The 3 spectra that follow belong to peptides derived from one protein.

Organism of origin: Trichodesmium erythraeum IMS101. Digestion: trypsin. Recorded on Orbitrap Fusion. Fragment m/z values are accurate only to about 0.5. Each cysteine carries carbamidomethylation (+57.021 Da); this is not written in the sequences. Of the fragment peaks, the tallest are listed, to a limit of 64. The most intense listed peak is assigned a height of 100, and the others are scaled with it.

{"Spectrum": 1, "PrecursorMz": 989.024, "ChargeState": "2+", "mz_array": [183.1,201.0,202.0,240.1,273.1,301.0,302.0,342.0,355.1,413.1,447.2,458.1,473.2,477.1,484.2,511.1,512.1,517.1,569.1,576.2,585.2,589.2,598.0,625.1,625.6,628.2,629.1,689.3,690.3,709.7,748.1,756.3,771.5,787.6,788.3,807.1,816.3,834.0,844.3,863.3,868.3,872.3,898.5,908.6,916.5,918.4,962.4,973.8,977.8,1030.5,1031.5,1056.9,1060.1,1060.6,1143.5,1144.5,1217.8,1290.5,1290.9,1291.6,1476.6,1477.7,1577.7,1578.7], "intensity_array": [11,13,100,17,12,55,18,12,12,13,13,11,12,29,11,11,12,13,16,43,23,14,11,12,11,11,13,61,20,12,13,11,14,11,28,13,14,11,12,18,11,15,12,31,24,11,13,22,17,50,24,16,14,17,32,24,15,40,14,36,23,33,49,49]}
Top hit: SNVVTGEFLNQVIVNTSR
Estimated probability: 99%
Runners-up: none found
Assigned peaks: 202.0 b2; 273.1 a3; 301.0 b3; 473.2 a5; 477.1 y4; 484.2 b5-17; 576.2 y5; 689.3 y6; 690.3 y6+i; 788.3 y7; 816.3 b8-18; 916.5 y8; 1030.5 y9; 1031.5 y9+i; 1143.5 y10; 1144.5 y10+i; 1290.5 y11; 1476.6 y13; 1577.7 y14; 1578.7 y14+i

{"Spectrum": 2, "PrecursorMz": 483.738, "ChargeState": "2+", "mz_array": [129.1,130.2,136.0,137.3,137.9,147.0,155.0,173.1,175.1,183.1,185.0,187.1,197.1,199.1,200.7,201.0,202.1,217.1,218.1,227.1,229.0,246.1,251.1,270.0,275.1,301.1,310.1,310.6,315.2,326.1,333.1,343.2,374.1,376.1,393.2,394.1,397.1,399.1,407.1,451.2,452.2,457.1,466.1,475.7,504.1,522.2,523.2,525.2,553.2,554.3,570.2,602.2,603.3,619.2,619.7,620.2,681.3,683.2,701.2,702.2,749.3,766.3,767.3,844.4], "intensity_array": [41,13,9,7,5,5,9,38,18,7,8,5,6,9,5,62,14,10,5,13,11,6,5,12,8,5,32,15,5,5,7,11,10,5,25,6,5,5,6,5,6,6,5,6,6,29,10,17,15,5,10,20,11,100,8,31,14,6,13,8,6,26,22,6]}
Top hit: AEFPEFAR
Estimated probability: 99%
Runners-up: none found
Assigned peaks: 173.1 a2; 175.1 y1; 183.1 b2-18; 201.0 b2; 229.0 y2-17; 246.1 y2; 310.1 y5^2; 376.1 y3-17; 393.2 y3; 394.1 y3+i; 504.1 y4-18; 522.2 y4; 523.2 y4+i; 619.2 y5; 749.3 y6-17; 766.3 y6

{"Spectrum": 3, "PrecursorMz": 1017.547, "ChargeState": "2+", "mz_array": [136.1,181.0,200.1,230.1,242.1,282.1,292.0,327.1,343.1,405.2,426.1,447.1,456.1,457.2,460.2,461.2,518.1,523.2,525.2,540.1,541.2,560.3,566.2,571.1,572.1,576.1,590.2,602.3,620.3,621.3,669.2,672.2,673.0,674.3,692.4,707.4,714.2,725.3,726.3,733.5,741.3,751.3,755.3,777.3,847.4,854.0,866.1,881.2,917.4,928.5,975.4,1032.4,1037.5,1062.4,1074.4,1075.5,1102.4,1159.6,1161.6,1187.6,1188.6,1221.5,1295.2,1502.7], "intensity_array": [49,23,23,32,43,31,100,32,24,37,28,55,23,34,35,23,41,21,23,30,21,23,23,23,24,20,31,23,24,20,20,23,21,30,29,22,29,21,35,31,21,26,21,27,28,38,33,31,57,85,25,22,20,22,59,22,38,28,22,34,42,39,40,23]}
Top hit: YQIQTNVIVQDLTASAAAK
Estimated probability: 99%
Runners-up: none found
Assigned peaks: 200.1 y2-18; 292.0 b2; 343.1 y4-17; 405.2 b3; 447.1 y5; 518.1 y6; 602.3 y7-17; 714.2 y8-18; 751.3 y15^2; 847.4 y9 or b7; 975.4 y10; 1074.4 y11; 1075.5 y11+i; 1159.6 a10; 1187.6 y12

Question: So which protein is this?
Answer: Short-chain dehydrogenase/reductase SDR (Tery_1795, Q114M0).

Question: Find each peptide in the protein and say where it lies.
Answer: YQIQTNVIVQDLTASAAAK (49-67), AEFPEFAR (192-199), SNVVTGEFLNQVIVNTSR (225-242).

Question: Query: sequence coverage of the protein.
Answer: 45 of 264 residues covered (17%).